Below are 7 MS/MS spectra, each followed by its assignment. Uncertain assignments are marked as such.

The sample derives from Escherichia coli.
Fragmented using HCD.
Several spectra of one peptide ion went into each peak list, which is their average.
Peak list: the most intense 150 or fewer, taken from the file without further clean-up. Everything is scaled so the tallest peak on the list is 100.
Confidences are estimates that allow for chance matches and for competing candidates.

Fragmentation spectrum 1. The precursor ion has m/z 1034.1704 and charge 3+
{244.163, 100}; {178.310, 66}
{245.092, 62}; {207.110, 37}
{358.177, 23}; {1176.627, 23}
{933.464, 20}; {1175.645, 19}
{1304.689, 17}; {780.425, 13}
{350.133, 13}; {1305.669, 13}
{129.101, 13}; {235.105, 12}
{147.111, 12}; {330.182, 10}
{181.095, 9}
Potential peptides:
* SFDPM(ox)ISETLVEVM(ox)NAEGPQLHTNAIPK (90%)
Peak identities:
244.163: y2
245.092: int(PM(ox))
207.110: a2
358.177: int(PM(ox)I)
1175.645: y11
1304.689: y12
780.425: y7
350.133: b3
129.101: y1-18
235.105: b2
147.111: y1

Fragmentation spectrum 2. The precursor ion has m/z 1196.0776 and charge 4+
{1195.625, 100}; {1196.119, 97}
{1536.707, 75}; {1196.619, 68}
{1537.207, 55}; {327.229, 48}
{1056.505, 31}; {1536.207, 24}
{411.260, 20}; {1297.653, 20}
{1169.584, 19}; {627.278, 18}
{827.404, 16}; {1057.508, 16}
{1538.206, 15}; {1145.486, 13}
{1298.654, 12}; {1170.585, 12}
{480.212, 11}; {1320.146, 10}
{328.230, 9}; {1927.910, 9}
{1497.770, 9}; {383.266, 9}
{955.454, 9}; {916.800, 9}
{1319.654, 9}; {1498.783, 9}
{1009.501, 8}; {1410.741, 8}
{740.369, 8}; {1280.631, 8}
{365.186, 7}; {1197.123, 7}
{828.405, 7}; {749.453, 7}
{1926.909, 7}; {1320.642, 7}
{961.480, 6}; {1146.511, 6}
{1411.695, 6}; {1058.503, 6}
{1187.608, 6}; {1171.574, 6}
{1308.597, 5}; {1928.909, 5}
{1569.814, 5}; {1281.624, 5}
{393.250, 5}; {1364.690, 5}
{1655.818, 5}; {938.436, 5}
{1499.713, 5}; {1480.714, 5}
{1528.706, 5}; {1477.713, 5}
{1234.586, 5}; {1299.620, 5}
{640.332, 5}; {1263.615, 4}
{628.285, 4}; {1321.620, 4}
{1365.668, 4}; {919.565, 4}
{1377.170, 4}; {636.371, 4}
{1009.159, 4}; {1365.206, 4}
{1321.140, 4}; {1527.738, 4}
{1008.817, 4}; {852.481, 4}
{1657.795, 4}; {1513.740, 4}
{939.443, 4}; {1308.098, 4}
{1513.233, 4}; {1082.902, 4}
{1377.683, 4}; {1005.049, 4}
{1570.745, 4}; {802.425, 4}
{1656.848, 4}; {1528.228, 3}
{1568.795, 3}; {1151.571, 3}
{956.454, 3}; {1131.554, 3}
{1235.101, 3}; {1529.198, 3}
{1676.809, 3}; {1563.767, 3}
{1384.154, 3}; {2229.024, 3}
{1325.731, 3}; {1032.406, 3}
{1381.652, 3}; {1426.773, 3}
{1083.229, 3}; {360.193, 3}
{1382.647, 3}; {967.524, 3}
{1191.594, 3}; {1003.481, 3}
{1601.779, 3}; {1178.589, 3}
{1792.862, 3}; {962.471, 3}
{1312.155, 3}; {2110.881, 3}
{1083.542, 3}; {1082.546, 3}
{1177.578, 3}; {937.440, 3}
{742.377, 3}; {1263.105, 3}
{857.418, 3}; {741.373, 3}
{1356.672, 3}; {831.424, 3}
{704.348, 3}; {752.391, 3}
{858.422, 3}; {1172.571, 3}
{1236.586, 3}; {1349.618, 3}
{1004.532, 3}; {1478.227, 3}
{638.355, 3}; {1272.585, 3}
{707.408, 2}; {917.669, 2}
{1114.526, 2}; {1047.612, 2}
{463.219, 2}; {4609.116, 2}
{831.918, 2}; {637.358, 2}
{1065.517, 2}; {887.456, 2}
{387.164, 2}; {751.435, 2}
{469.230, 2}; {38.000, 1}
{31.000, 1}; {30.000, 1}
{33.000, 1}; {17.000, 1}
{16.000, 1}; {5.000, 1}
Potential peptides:
* SPLLPQLGLGADYTYSN(deam)GYRDANGIN(deam)SNATSASLQLTQSIFDMSK (55%)
* SPLLPQLGLGADYTYSNGYRDAN(deam)GIN(deam)SNATSASLQLTQSIFDMSK (20%)
* SPLLPQLGLGADYTYSN(deam)GYRDANGINSN(deam)ATSASLQLTQSIFDMSK (15%)
* SPLLPQLGLGADYTYSN(deam)GYRDAN(deam)GINSNATSASLQLTQSIFDMSK (5%)
Peak identities, assuming the first:
1056.505: y9
411.260: b4
1297.653: y11
1169.584: y10
627.278: y5
827.404: y7
1057.508: y9 isotope
1298.654: y11 isotope
1170.585: y10 isotope
480.212: y4
1320.146: b25^2+ isotope
1497.770: y13
383.266: a4
955.454: y8
1319.654: b25^2+
1498.783: y13 isotope
1410.741: y12
740.369: y6
1280.631: y11-17
365.186: y3
828.405: y7 isotope
749.453: b7
1320.642: b25^2+ 2nd isotope
1411.695: b27-18^2+
1058.503: y9 2nd isotope
1171.574: y10 2nd isotope
1569.814: y14 isotope
1281.624: y11-17 isotope
393.250: b4-18
1655.818: y15
938.436: y8-17
1480.714: y13-17
1477.713: b28^2+
1234.586: b23^2+
640.332: y11-18^2+
1263.615: b24^2+ isotope
628.285: y5 isotope
919.565: b9
1377.170: b26^2+
636.371: b6
1321.140: b25^2+ 3rd isotope
1513.740: b29^2+ isotope
939.443: y8-17 isotope
1513.233: b29^2+
1377.683: b26^2+ isotope
1656.848: y15 isotope
1568.795: y14
1151.571: y10-18
956.454: y8 isotope
1235.101: b23^2+ isotope
1676.809: b16
1563.767: b30^2+
1325.731: b13
1426.773: b14
1191.594: p-18^4+
962.471: y18-18^2+
1177.578: b22^2+
937.440: y8-18
1263.105: b24^2+
741.373: y6 isotope
1172.571: y10 3rd isotope
1478.227: b28^2+ isotope
1047.612: b11
463.219: int(SIFD)
469.230: y8-18^2+

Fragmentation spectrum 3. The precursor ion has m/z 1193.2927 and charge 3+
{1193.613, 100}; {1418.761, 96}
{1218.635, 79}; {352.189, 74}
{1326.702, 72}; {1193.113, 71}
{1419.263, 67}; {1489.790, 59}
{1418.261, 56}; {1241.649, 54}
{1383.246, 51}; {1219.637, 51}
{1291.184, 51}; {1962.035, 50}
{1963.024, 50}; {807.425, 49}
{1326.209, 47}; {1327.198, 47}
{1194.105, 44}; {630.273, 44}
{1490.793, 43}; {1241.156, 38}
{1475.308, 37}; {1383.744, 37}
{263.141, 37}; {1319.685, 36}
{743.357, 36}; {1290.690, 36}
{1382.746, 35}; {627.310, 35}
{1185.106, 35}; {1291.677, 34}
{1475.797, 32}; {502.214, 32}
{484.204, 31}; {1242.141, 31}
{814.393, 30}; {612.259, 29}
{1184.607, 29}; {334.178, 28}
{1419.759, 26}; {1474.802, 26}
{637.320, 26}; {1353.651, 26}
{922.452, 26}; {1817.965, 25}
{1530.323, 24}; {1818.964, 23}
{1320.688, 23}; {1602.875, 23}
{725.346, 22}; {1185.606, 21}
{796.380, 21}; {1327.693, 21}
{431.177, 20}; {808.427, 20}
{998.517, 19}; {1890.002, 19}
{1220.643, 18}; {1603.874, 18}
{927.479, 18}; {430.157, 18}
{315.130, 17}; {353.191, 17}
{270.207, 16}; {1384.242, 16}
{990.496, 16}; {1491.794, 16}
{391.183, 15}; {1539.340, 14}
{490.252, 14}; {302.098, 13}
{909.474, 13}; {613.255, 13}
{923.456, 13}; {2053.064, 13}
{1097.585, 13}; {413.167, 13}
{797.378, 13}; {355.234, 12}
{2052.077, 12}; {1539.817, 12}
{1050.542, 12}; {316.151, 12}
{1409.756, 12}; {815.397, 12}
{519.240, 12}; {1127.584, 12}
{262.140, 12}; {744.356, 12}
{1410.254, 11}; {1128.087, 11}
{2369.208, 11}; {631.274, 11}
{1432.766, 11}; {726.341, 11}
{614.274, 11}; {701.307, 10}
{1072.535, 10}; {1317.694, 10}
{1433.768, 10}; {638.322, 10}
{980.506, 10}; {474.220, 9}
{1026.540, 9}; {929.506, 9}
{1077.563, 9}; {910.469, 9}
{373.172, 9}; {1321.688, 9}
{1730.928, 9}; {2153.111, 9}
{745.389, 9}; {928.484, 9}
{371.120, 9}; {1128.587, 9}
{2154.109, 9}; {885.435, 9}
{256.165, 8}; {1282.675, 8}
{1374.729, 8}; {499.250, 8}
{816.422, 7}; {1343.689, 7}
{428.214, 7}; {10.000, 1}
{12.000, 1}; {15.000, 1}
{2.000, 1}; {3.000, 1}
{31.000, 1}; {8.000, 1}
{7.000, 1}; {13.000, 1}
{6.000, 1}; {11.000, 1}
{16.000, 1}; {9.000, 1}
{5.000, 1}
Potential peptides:
* SLDDAQIALAVINTTYASQIGLTPAKDGIFVEDK (99%)
Peak identities:
1418.761: y27^2+ isotope
1218.635: y11
1326.702: y25^2+ isotope
1419.263: y27^2+ 2nd isotope
1489.790: y14
1418.261: y27^2+
1241.649: y23^2+ isotope
1383.246: y26^2+ isotope
1219.637: y11 isotope
1291.184: y24^2+ isotope
807.425: y7
1326.209: y25^2+
1327.198: y25^2+ 2nd isotope
630.273: b6
1490.793: y14 isotope
1241.156: y23^2+
1475.308: y28^2+ isotope
1383.744: y26^2+ 2nd isotope
1319.685: y12
743.357: b7
1290.690: y24^2+
1382.746: y26^2+
1185.106: y22^2+ isotope
1291.677: y24^2+ 2nd isotope
1475.797: y28^2+ 2nd isotope
502.214: b5
484.204: b5-18
1242.141: y23^2+ 2nd isotope
814.393: b8
612.259: b6-18
1184.607: y22^2+
1419.759: y27^2+ 3rd isotope
1474.802: y28^2+
637.320: y5
922.452: y8
1817.965: y17
1530.323: y29-17^2+
1818.964: y17 isotope
1320.688: y12 isotope
1602.875: y15
725.346: b7-18
1185.606: y22^2+ 2nd isotope
796.380: b8-18
1327.693: y25^2+ 3rd isotope
431.177: b4
808.427: y7 isotope
998.517: b10
1220.643: y11 2nd isotope
1603.874: y15 isotope
927.479: b9
430.157: int(DDAQ)
315.130: int(DAQ)
1384.242: y26^2+ 3rd isotope
1491.794: y14 2nd isotope
391.183: y3
490.252: y4
302.098: int(DDA)
613.255: b6-18 isotope
923.456: y8 isotope
2053.064: y19 isotope
1097.585: b11
413.167: b4-18
797.378: b8-18 isotope
355.234: int(ALAV)
2052.077: y19
1050.542: y9
316.151: b3
1409.756: y27-17^2+
815.397: b8 isotope
1127.584: y21^2+
262.140: y2
744.356: b7 isotope
1410.254: y27-17^2+ isotope
1128.087: y21^2+ isotope
631.274: b6 isotope
1432.766: y13
726.341: b7-18 isotope
1317.694: y25-17^2+
1433.768: y13 isotope
638.322: y5 isotope
980.506: b10-18
474.220: a5
1026.540: y19^2+
373.172: y3-18
1321.688: y12 2nd isotope
1730.928: y16
2153.111: y20
928.484: b9 isotope
1128.587: y21^2+ 2nd isotope
2154.109: y20 isotope
256.165: int(ALA)
428.214: int(DAQI)

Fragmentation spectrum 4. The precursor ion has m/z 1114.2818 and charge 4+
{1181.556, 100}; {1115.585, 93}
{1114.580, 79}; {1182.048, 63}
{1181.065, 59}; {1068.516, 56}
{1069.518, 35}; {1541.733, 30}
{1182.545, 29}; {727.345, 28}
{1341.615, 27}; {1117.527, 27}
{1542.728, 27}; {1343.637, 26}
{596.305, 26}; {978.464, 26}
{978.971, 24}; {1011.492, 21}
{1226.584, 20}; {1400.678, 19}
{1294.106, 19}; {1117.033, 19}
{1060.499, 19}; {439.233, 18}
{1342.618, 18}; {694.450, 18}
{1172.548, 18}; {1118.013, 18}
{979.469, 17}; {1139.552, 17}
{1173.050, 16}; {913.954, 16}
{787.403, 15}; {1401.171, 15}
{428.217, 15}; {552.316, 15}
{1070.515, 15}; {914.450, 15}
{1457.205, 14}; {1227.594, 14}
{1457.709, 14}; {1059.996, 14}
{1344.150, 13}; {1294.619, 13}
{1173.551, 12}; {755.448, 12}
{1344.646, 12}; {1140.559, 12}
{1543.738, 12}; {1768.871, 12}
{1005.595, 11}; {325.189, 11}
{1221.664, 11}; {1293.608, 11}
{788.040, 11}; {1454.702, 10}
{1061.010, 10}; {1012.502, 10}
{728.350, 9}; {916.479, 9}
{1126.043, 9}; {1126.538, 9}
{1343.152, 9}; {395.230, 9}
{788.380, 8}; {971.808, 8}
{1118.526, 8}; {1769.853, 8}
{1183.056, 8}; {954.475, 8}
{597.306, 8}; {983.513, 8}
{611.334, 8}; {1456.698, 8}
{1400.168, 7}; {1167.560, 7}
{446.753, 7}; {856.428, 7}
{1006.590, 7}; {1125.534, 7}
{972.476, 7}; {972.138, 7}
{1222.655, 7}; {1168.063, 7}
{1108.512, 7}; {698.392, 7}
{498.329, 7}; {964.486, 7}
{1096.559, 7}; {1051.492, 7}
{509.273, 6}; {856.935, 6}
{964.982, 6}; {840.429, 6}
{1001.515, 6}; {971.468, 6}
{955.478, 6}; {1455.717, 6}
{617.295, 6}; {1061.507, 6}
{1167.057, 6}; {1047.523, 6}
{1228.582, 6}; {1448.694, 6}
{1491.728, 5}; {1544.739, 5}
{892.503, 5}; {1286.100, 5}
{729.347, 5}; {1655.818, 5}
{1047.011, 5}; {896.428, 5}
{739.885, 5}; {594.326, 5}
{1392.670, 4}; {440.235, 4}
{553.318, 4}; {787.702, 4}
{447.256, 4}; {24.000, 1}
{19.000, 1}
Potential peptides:
* RVILTGDHITDSTSSQDEYN(deam)QPQVNISLDSAGGNIMSNFTK (65%)
* RVILTGDHITDSTSSQDEYNQPQVN(deam)ISLDSAGGNIMSNFTK (35%)
Peak identities, assuming the first:
1181.556: b21^2+
1182.048: b21^2+ isotope
1068.516: y10
1069.518: y10 isotope
1541.733: y15
1182.545: b21^2+ 2nd isotope
727.345: y6
1341.615: y13
1542.728: y15 isotope
1343.637: b24^2+
596.305: y5
978.464: b18^2+
978.971: b18^2+ isotope
1011.492: y9
1226.584: y12
1400.678: b25^2+
1294.106: b23^2+
1060.499: b19^2+ isotope
439.233: int(PQVN)
1342.618: y13 isotope
1172.548: b21-18^2+
979.469: b18^2+ 2nd isotope
1139.552: y11
1173.050: b21-18^2+ isotope
913.954: b17^2+
1401.171: b25^2+ isotope
552.316: int(PQVNI)
1070.515: y10 2nd isotope
914.450: b17^2+ isotope
1227.594: y12 isotope
1059.996: b19^2+
1344.150: b24^2+ isotope
1294.619: b23^2+ isotope
1173.551: b21-18^2+ 2nd isotope
755.448: b7
1344.646: b24^2+ 2nd isotope
1140.559: y11 isotope
1543.738: y15 2nd isotope
1768.871: y17
1005.595: b9
325.189: int(PQV)
1221.664: b11
788.040: b21^3+
1454.702: y14
1061.010: b19^2+ 2nd isotope
1012.502: y9 isotope
728.350: y6 isotope
395.230: y3
788.380: b21^3+ isotope
1769.853: y17 isotope
1183.056: b21^2+ 3rd isotope
954.475: y8
597.306: y5 isotope
611.334: b11^2+
1456.698: y14 2nd isotope
446.753: b8^2+
856.428: b16^2+
1006.590: b9 isotope
1222.655: b11 isotope
1108.512: b20-18^2+
1051.492: y10-17
509.273: y4
856.935: b16^2+ isotope
840.429: y7
955.478: y8 isotope
1455.717: y14 isotope
1061.507: b19^2+ 3rd isotope
1047.523: y20^2+ isotope
1228.582: y12 2nd isotope
1448.694: b26-17^2+
1491.728: b27-18^2+
1544.739: y15 3rd isotope
892.503: b8
729.347: y6 2nd isotope
1047.011: y20^2+
739.885: b14-18^2+
440.235: int(PQVN) isotope
553.318: int(PQVNI) isotope
447.256: b8^2+ isotope

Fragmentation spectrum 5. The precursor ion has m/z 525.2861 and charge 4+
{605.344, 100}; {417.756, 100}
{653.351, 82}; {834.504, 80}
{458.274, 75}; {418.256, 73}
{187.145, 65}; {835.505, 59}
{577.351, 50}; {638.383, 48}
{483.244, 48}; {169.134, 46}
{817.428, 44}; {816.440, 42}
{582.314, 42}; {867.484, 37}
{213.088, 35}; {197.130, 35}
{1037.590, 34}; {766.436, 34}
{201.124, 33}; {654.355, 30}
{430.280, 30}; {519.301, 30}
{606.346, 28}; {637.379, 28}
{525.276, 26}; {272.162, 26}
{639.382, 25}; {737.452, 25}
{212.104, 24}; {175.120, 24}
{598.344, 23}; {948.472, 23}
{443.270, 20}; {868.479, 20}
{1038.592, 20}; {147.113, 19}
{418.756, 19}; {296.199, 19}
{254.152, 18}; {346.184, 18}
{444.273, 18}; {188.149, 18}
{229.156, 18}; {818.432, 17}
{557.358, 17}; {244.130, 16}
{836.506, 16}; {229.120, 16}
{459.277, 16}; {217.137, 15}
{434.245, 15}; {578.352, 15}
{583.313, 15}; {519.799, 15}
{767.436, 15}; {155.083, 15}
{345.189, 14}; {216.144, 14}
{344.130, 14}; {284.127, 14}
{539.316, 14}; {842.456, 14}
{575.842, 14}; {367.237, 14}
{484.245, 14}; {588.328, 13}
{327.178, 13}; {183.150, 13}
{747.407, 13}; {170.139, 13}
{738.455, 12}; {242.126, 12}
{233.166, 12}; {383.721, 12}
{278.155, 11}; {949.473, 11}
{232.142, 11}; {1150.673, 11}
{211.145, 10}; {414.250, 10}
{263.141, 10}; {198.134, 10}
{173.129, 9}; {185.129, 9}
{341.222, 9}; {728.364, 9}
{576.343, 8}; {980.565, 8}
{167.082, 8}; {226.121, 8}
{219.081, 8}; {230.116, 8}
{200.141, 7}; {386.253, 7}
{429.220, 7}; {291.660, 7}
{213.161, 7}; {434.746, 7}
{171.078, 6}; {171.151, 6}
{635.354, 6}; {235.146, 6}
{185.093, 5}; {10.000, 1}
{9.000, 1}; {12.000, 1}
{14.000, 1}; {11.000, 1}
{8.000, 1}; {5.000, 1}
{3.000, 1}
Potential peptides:
* RSTIFPN(deam)MIGLTIAVHNGR (99%)
Peak identities:
605.344: b5
653.351: y6
458.274: b4
577.351: a5
483.244: y4
817.428: b7
582.314: y5
867.484: y8
1037.590: y10
766.436: y7
654.355: y6 isotope
430.280: a4
519.301: y10^2+
606.346: b5 isotope
272.162: int(GLT)
175.120: y1
948.472: b8
868.479: y8 isotope
1038.592: y10 isotope
254.152: int(GLT-18)
346.184: y3
818.432: b7 isotope
459.277: b4 isotope
434.245: y8^2+
578.352: a5 isotope
583.313: y5 isotope
519.799: y10^2+ isotope
767.436: y7 isotope
345.189: b3
216.144: a2
344.130: int(PN(deam)M)
575.842: y11^2+
484.245: y4 isotope
327.178: y6^2+
747.407: y14^2+
242.126: y4^2+
383.721: y7^2+
949.473: b8 isotope
232.142: y2
1150.673: y11
576.343: y11^2+ isotope
980.565: y9
291.660: y5^2+
434.746: y8^2+ isotope

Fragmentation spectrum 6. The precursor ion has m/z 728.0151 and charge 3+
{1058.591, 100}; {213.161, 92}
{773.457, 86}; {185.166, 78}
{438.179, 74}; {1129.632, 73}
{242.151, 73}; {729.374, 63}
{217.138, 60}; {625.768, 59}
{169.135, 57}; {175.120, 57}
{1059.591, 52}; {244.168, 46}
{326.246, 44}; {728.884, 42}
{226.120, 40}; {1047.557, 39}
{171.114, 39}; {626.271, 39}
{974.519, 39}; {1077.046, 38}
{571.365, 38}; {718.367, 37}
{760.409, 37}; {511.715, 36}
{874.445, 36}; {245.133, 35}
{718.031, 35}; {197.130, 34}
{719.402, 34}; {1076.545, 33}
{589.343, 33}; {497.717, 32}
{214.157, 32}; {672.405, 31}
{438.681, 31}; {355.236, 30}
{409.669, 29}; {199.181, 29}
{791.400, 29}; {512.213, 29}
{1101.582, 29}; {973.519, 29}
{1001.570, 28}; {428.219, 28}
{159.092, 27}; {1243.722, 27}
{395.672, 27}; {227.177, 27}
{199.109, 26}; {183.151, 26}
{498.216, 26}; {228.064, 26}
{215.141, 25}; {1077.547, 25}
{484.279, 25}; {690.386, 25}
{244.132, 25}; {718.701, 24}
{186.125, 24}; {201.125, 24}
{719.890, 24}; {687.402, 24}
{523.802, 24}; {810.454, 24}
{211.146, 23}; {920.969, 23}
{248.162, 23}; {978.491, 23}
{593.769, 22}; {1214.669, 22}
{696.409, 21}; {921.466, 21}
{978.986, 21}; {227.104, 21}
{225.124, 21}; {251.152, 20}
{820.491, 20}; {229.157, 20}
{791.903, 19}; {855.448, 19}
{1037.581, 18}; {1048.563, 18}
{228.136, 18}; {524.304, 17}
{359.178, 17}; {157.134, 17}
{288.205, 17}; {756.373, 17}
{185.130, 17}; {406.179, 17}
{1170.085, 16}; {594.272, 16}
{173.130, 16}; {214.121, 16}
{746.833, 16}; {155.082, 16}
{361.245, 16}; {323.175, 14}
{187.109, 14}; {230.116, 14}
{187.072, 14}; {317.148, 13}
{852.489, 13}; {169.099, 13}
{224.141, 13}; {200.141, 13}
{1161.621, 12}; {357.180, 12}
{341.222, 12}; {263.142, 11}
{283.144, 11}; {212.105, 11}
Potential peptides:
* RFM(ox)DDHGFLDIETPMLTK (90%)
Peak identities:
438.179: b7^2+
625.768: b10^2+
1047.557: y9
626.271: b10^2+ isotope
511.715: b8^2+
589.343: y5
438.681: b7^2+ isotope
409.669: b6^2+
512.213: b8^2+ isotope
690.386: y6
248.162: y2
1048.563: y9 isotope
746.833: b12^2+
361.245: y3

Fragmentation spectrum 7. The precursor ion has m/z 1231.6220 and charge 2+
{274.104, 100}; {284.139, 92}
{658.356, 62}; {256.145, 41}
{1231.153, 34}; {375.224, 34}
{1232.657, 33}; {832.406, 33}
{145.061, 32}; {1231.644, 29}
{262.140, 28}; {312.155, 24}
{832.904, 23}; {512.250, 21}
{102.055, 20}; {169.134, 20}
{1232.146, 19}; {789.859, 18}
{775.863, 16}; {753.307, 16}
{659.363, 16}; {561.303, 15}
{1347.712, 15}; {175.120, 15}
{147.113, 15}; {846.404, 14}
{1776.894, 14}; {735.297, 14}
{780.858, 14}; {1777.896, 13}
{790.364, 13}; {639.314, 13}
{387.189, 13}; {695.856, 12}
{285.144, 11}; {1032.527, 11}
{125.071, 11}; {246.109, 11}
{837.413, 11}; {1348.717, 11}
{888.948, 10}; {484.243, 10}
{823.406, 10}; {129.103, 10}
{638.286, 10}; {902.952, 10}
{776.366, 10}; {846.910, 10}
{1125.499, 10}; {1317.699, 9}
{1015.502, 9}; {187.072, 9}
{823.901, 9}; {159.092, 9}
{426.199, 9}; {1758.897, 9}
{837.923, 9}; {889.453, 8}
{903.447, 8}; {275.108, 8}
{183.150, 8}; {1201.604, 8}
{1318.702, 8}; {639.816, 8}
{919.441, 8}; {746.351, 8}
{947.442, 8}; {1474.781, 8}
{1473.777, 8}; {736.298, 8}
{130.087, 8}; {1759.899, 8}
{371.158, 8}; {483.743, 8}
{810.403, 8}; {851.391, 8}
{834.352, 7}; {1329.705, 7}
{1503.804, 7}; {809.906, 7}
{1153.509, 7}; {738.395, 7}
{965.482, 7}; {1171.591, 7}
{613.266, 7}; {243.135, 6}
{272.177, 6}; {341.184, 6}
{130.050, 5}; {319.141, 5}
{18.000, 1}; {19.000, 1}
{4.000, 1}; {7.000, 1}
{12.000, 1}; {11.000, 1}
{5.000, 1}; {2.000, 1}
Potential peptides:
* SGELPVDNFGVPLAGSLIPWIDK and a potassium ion in place of a proton (+37.956 Da), position not fixed by the fragments (90%)
Peak identities:
274.104: b3
658.356: y5
375.224: y3
145.061: b2
262.140: y2
512.250: int(PWID)
102.055: imm. E
659.363: y5 isotope
561.303: y4
147.113: y1
387.189: b4
246.109: a3
484.243: b5
129.103: y1-18
159.092: imm. W
275.108: b3 isotope
130.087: y1-17
319.141: int(NFG)